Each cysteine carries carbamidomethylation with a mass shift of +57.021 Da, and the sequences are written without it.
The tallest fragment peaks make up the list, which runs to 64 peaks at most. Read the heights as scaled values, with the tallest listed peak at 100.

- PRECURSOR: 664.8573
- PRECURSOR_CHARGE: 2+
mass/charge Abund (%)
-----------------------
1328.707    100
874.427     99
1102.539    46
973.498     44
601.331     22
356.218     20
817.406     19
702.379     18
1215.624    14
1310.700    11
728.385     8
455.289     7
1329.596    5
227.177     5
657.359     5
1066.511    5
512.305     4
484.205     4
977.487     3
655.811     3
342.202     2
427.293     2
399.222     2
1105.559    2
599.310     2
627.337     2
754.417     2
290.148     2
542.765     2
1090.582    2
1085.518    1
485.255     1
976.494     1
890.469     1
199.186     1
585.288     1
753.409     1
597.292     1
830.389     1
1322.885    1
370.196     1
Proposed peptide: IIEVGDTPK(hib)DR
Probability: 0.90
Also possible: none close
Elemental formula: C57H97N15O21
Calculated mass: 1327.6983 Da
Error: +1.3 ppm
Explained intensity: 89%
Backbone bonds with an ion: 8 of 10
Residues the ladder does not order: P8-K9, D10-R11
Peaks accounted for: b2 = 227.177; y2 = 290.148; internal-IEV = 342.202; b3 = 356.218; internal-IEVG = 399.222; a4 = 427.293; b4 = 455.289; b5 = 512.305; y9-H2O^2+ = 542.765; y10-H2O^2+ = 599.310; y4 = 601.331; b6 = 627.337; y5 = 702.379; b7 = 728.385; y6 = 817.406; y7 = 874.427; y8 = 973.498; y9-NH3 = 1085.518; y9 = 1102.539; y10 = 1215.624; precursor = 1328.707

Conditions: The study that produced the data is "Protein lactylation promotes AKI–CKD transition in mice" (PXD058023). The sample material stems from Mus musculus. Recorded for this sample: material: kidney. Proteins were proteolysed with trypsin. Mass spectrometer: timsTOF Pro. Peaks come from MaxQuant's processed lists, in which most multiply charged fragments are given as 1+.